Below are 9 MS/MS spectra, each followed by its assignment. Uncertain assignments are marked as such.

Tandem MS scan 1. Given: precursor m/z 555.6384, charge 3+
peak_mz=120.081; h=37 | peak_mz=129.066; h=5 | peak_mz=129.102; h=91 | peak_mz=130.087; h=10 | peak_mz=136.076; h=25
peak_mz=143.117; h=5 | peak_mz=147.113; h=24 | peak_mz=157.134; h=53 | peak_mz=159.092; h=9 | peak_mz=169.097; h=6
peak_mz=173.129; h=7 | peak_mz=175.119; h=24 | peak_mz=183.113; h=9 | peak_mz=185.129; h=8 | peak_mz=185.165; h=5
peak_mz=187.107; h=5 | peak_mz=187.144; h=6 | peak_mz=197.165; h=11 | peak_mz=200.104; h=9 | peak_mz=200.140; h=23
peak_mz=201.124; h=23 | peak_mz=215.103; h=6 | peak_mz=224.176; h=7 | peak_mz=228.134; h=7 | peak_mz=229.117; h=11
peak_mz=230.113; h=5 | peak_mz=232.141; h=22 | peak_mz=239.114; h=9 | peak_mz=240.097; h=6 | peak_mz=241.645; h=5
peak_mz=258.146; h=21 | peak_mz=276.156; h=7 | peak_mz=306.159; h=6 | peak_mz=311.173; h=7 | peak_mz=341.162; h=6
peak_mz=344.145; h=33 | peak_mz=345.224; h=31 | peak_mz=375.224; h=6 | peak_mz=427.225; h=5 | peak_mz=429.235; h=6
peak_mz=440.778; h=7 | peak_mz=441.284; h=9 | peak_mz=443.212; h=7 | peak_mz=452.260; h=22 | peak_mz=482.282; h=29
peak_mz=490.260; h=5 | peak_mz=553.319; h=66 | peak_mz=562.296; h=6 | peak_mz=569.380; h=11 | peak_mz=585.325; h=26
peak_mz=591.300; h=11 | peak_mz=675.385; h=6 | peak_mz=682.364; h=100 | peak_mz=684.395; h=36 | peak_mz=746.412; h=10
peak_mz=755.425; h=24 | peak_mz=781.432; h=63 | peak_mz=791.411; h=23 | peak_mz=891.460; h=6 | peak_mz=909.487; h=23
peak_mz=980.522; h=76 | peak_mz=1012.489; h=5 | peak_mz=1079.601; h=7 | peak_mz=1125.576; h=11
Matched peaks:
* 175.119 = y1 +R
* 232.141 = y2 +G
* 345.224 = y3 +L
* 482.282 = y4 +H
* 241.645 = y4++
* 553.319 = y5 +A
* 682.364 = y6 +E
* 781.432 = y7 +V
* 909.487 = y8 +Q
* 980.522 = y9 +A
* 1079.601 = y10 +V
* 585.325 = b5
* 684.395 = b6 +V
* 755.425 = b7 +A
* 224.176 = b2-H2O
* 200.104 = internal-AQ
* 200.140 = internal-QV-CO
* 201.124 = internal-ID-CO
* 228.134 = internal-QV
* 229.117 = internal-ID
* 344.145 = internal-IDD
* 443.212 = internal-DDIV
Best match: KIDDIVAQVEAHLGR via the M+1 peak
Certainty: 90%
Bonds covered: 10 of 14 | Residues the ladder does not order: K1-I5

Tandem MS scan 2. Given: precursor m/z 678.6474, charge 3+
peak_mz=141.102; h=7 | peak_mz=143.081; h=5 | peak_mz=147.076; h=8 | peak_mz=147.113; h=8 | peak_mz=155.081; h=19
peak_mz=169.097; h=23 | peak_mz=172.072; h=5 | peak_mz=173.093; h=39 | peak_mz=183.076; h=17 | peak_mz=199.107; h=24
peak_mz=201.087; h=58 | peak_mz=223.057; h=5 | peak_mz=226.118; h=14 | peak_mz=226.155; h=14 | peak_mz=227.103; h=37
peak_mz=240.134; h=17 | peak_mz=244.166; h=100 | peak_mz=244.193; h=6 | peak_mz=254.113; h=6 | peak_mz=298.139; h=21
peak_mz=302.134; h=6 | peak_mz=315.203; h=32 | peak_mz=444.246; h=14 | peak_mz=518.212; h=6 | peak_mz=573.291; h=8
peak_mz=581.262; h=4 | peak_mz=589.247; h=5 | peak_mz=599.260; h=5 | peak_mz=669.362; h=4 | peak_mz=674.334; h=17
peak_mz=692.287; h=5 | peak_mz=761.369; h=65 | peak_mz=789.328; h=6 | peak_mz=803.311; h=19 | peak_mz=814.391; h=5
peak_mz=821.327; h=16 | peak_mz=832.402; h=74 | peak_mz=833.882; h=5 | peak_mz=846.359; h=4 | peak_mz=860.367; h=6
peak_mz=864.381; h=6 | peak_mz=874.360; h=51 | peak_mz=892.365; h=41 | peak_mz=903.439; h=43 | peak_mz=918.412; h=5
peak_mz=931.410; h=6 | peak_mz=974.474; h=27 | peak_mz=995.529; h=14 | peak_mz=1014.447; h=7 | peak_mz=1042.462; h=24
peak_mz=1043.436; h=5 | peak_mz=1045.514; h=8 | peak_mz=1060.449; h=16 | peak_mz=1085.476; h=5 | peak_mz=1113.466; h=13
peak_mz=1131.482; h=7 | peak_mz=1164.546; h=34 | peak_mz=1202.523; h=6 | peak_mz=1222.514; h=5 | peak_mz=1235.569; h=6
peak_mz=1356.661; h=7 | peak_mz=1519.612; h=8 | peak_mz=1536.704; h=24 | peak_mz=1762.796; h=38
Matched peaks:
* 147.113 = y1 +K
* 244.166 = y2 +P
* 315.203 = y3 +A
* 444.246 = y4 +E
* 573.291 = y5 +E
* 674.334 = y6 +T
* 761.369 = y7 +S
* 832.402 = y8 +A
* 903.439 = y9 +A
* 974.474 = y10 +A
* 1045.514 = y11 +A
* 1536.704 = y16
* 1762.796 = y18 +PE
* 201.087 = b2 +EA
* 821.327 = b8
* 892.365 = b9 +A
* 1060.449 = b11 +PA
* 1131.482 = b12 +A
* 1202.523 = b13 +A
* 226.155 = y2-H2O
* 814.391 = y8-H2O
* 183.076 = b2-H2O
* 254.113 = b3-H2O
* 803.311 = b8-H2O
* 874.360 = b9-H2O
* 1042.462 = b11-H2O
* 1113.466 = b12-H2O
* 173.093 = a2
* 141.102 = internal-AP-CO
* 143.081 = internal-AA
* 169.097 = internal-AP
* 199.107 = internal-PE-CO
* 227.103 = internal-PE
* 240.134 = internal-AAP
* 298.139 = internal-APE
* 302.134 = internal-EAT
Best match: EAAPEATEAPAAAASTEEAPK, carrying a sodium ion in place of a proton (+21.982 Da) at an undetermined site
Certainty: 90%
Organism: Verticillium dahliae

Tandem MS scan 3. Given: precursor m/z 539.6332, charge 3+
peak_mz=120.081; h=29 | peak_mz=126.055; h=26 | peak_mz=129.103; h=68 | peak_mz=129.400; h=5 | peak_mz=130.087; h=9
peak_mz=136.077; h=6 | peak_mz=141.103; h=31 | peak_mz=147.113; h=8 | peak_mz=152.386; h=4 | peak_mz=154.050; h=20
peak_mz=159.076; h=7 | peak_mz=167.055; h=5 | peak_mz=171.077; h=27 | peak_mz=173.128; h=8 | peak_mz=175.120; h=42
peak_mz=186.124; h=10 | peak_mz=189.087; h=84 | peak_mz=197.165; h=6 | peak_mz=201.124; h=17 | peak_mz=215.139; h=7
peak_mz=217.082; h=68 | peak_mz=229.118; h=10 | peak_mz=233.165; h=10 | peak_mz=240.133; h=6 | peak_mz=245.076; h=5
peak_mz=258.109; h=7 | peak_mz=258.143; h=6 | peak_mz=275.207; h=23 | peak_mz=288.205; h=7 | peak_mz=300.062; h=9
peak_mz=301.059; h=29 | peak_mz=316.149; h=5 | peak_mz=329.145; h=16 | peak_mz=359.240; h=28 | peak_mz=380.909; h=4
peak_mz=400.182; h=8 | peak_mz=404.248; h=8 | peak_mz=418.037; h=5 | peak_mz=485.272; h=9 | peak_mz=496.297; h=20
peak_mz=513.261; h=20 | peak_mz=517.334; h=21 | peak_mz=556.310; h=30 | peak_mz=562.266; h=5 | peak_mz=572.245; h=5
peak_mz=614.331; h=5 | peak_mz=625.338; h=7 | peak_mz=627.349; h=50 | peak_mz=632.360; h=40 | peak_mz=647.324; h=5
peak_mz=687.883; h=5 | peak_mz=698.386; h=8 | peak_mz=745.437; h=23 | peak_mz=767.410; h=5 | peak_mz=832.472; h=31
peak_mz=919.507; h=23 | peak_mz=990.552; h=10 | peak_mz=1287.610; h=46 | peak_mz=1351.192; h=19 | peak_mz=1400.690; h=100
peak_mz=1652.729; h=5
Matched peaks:
* 147.113 = y1 +K
* 275.207 = y2 +K
* 404.248 = y3 +E
* 517.334 = y4 +L
* 632.360 = y5 +D
* 745.437 = y6 +L
* 832.472 = y7 +S
* 919.507 = y8 +S
* 990.552 = y9 +A
* 186.124 = b1 +(+57.02)-K
* 485.272 = b4 +LDA
* 556.310 = b5 +A
* 627.349 = b6 +A
* 698.386 = b7 +A
* 129.103 = y1-H2O
* 130.087 = y1-NH3
* 141.103 = b2-H2O++
* 767.410 = b8-H2O
* 258.109 = internal-DAA
* 316.149 = internal-SLD
* 329.145 = internal-DAAA
Best match: (+57.02)-KLDAAAASSLDLEKK
Certainty: 55%
Lower-ranked matches: K(+57.02)LDAAAASSLDLEKK (prob. 15%)
Too few site-determining ions to place the modification firmly.

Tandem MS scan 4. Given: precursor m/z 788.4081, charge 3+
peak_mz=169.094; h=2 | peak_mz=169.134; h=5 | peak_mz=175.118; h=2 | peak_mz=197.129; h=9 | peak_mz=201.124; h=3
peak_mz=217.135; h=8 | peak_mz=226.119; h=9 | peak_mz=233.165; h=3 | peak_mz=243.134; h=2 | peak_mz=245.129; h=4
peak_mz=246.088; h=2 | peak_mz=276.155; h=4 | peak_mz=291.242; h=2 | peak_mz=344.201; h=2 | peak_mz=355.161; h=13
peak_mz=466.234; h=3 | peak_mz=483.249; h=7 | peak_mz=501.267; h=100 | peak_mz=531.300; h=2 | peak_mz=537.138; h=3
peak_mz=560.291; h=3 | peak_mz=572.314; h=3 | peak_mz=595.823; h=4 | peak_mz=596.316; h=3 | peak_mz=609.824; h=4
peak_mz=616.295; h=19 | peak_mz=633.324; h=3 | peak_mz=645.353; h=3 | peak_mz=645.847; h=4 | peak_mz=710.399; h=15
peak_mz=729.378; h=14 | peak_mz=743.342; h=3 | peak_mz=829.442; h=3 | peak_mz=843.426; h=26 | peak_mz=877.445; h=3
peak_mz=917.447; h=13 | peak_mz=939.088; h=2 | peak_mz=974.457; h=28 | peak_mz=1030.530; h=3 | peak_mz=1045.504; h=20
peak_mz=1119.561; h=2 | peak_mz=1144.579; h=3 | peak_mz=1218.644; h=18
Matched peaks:
* 276.155 = y2 +EK
* 501.267 = y4 +PQ
* 616.295 = y5 +D
* 729.378 = y6 +I
* 843.426 = y7 +N
* 974.457 = y8 +M
* 1045.504 = y9 +A
* 1144.579 = y10 +V
* 197.129 = b2 +VP
* 344.201 = b3 +F
* 572.314 = b5 +LD
* 829.442 = b7 +KE
* 1218.644 = b10 +FLE
* 609.824 = b10++
* 483.249 = y4-H2O
* 169.134 = a2
* 217.135 = internal-PF-CO
* 226.119 = internal-PQ
* 243.134 = internal-LE
* 245.129 = internal-PF
* 355.161 = internal-PQE
Best match: VPFLDKEFLEVAMNIDPQEK via the M+1 peak
Certainty: 99%
Bonds covered: 12 of 19 | Organism: Verticillium dahliae | Residues the ladder does not order: V1-P2, L4-D5, K6-E7, F8-E10, P17-Q18, E19-K20

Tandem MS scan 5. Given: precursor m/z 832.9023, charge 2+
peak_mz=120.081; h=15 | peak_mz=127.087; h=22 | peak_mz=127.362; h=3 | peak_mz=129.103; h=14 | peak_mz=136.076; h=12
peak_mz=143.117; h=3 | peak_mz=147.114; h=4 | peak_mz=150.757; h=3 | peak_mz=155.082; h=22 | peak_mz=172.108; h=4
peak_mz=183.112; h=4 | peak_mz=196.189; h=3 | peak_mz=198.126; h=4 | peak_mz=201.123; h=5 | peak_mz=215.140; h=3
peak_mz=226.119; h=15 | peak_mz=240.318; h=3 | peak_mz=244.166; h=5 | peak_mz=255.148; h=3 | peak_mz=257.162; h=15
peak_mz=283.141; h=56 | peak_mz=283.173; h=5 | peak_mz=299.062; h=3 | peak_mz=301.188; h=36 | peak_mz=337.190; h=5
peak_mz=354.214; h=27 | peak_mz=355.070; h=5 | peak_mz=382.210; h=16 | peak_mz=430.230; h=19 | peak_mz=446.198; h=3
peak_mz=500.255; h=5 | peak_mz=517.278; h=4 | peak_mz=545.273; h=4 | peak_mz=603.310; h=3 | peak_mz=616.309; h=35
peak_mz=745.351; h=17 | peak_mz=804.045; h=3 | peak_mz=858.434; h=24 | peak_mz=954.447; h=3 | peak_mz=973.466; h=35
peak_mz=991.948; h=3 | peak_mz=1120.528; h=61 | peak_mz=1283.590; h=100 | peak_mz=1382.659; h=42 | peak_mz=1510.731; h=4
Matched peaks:
* 147.114 = y1 +K
* 244.166 = y2 +P
* 301.188 = y3 +G
* 430.230 = y4 +E
* 616.309 = y5 +W
* 745.351 = y6 +E
* 858.434 = y7 +I
* 973.466 = y8 +D
* 1120.528 = y9 +F
* 1283.590 = y10 +Y
* 1382.659 = y11 +V
* 1510.731 = y12 +Q
* 155.082 = b2 +GP
* 283.141 = b3 +Q
* 382.210 = b4 +V
* 545.273 = b5 +Y
* 129.103 = y1-H2O
* 127.087 = a2
* 255.148 = a3
* 354.214 = a4
* 517.278 = a5
* 226.119 = internal-PQ
* 120.081 = imm(F)
* 136.076 = imm(Y)
Best match: GPQVYFDIEWEGPK
Certainty: 99%
Error: +1.1 ppm | Bonds covered: 12 of 13 | Organism: Verticillium dahliae | Peptide ends: one end was not made by the enzyme | Residues the ladder does not order: G1-P2

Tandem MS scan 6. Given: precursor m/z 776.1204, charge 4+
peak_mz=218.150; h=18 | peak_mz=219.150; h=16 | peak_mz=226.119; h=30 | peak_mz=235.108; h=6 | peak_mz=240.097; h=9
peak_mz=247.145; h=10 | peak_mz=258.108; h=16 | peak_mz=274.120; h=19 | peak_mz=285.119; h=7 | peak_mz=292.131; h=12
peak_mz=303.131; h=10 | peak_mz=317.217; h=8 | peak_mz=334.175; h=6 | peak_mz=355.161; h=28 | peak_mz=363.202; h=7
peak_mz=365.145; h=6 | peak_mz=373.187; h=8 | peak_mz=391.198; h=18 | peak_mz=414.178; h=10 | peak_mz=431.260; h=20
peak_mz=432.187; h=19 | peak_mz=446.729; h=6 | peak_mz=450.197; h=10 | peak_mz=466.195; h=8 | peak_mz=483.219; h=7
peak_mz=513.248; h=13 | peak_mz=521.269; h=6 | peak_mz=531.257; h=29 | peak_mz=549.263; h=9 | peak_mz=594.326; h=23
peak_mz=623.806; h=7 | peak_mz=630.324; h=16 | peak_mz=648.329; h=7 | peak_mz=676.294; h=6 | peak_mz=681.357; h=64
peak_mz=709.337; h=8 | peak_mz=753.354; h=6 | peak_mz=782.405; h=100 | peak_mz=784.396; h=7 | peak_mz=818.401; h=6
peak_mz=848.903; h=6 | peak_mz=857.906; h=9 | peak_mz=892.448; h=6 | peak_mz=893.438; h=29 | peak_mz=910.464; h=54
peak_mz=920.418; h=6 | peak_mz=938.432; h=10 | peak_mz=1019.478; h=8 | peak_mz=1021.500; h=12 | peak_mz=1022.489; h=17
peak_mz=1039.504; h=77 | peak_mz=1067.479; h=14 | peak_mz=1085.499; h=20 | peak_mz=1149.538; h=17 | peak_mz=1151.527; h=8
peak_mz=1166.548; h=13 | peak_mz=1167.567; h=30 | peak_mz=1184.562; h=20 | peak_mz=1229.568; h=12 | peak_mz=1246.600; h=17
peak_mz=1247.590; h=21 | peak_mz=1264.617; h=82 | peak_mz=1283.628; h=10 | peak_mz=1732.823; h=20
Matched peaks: no ion series assigned
Best match: unidentified

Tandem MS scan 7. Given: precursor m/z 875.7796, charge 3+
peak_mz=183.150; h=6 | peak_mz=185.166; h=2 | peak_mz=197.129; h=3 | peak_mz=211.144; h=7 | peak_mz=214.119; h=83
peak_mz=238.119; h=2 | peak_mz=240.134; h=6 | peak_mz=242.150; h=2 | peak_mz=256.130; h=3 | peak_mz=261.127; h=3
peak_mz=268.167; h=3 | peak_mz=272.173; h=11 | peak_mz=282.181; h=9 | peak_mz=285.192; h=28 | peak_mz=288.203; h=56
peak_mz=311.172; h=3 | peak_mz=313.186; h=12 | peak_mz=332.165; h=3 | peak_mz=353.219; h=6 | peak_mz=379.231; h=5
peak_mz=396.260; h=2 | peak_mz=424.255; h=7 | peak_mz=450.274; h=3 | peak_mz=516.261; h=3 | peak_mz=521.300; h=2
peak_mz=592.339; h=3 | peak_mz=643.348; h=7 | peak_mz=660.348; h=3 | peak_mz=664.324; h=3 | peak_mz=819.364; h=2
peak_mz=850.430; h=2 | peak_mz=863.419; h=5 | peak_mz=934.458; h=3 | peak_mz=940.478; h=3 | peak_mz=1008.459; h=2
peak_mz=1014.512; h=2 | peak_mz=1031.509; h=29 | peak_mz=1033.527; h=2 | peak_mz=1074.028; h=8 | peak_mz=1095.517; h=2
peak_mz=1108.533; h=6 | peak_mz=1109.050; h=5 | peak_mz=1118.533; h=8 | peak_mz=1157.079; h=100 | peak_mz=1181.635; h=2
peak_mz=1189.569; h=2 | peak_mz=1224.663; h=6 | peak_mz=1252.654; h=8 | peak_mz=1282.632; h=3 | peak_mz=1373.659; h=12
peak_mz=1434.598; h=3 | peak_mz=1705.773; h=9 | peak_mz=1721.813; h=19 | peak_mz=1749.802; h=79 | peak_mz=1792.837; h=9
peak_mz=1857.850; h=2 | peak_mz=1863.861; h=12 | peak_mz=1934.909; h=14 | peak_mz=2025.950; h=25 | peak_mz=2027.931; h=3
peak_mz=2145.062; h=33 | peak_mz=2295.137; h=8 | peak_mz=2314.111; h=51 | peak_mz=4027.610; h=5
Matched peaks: no ion series assigned
Best match: no reliable match

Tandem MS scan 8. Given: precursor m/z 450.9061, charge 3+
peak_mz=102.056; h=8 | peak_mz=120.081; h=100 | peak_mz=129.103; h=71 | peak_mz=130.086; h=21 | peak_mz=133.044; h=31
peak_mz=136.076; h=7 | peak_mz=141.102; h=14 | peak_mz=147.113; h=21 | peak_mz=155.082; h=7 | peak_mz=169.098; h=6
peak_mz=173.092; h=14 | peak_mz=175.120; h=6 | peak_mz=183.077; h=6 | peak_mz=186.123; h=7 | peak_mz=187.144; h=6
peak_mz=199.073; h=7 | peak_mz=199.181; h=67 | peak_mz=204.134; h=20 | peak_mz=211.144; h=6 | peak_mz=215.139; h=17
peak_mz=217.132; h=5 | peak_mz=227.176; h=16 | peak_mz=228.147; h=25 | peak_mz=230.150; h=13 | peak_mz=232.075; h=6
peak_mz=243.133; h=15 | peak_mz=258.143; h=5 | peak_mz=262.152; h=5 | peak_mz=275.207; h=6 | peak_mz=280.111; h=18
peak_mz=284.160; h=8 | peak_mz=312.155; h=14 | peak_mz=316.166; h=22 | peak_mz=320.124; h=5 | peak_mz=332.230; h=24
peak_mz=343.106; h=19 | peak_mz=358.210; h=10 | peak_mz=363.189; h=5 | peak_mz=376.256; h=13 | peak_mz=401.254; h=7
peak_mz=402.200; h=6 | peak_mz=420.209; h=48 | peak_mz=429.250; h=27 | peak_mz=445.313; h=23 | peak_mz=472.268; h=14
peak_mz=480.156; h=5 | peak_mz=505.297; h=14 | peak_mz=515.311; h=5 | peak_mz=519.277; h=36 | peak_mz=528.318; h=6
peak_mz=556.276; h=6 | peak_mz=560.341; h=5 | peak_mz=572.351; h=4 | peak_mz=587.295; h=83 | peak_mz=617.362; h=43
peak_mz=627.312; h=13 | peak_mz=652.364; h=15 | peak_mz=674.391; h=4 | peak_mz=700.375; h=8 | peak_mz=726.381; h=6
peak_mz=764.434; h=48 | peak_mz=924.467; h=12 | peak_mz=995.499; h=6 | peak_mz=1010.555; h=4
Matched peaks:
* 147.113 = y1 +K
* 332.230 = y2 +K(+57.02)
* 445.313 = y3 +L
* 560.341 = y4 +D
* 617.362 = y5 +G
* 764.434 = y6 +F
* 924.467 = y7 +C(+57.02)
* 995.499 = y8 +A
* 227.176 = b2 +LL
* 129.103 = y1-H2O
* 130.086 = y1-NH3
* 199.181 = a2
* 215.139 = internal-LE-CO
* 232.075 = internal-AC(+57.02)
* 243.133 = internal-LE
* 320.124 = internal-FGD
* 480.156 = internal-C(+57.02)FGD
* 102.056 = imm(E)
* 120.081 = imm(F)
* 133.044 = imm(C(cam))
Best match: LLEAC(+57.02)FGDLK(+57.02)K
Certainty: 75%

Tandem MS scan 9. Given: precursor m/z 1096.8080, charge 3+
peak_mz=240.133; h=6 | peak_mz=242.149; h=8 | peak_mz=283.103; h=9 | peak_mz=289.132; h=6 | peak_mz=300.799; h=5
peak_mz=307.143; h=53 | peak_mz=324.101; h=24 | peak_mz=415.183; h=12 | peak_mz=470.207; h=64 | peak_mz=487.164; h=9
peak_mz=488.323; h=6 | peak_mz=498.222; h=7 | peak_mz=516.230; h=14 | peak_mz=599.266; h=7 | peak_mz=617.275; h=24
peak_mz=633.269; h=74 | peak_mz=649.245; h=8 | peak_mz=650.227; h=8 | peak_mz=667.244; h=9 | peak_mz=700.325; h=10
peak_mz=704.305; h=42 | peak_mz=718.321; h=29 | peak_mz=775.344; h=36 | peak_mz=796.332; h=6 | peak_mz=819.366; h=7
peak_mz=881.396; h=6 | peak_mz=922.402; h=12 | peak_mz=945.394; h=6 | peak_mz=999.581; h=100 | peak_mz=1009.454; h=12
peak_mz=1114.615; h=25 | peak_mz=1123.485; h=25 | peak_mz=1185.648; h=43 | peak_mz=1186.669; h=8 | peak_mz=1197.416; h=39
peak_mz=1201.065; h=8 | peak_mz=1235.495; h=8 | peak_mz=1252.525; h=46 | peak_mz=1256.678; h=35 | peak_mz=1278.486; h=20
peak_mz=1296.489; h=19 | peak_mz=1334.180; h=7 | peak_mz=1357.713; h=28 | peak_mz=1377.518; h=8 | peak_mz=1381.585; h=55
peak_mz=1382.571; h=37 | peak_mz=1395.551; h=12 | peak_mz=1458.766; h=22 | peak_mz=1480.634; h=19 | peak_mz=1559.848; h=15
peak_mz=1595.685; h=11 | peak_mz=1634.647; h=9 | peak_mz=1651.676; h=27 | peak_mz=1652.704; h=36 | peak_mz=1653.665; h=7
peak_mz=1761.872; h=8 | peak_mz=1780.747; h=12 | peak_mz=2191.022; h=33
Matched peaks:
* 307.143 = y2 +C(+57.02)K
* 470.207 = y3 +Y
* 633.269 = y4 +Y
* 704.305 = y5 +A
* 775.344 = y6 +A
* 922.402 = y7 +F
* 1009.454 = y8 +S
* 1123.485 = y9 +N
* 1252.525 = y10 +E
* 1381.585 = y11 +E
* 1480.634 = y12 +V
* 324.101 = b2 +YC(+57.02)
* 667.244 = b6
* 1197.416 = b11
* 1296.489 = b12 +V
* 1395.551 = b13 +V
* 289.132 = y2-H2O
* 1235.495 = y10-NH3
* 649.245 = b6-H2O
* 650.227 = b6-NH3
* 1278.486 = b12-H2O
* 242.149 = internal-IQ
* 487.164 = internal-YYC(+57.02)
Best match: YC(+57.02)GNTAGGWDDVVIQGNVEENSFAAYYC(+57.02)K via the M+1 peak
Certainty: 70%
Lower-ranked matches: YC(+57.02)GNTAGGWDDVVIQGN(+0.98)VEENSFAAYYC(+57.02)K (prob. 25%)
A deamidated peptide is hard to tell from a heavier isotope of the unmodified one.

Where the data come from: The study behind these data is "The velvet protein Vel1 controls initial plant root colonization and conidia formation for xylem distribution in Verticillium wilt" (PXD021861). Species: Verticillium dahliae JR2. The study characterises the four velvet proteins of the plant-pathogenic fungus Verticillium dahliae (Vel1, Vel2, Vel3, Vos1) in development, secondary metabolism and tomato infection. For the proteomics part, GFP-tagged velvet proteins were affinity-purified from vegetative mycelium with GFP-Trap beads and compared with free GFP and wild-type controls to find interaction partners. Proteolysis: trypsin. Tandem mass spectra were obtained on Q Exactive HF. Fragment peaks have been charge-reduced to 1+ wherever their charge could be determined.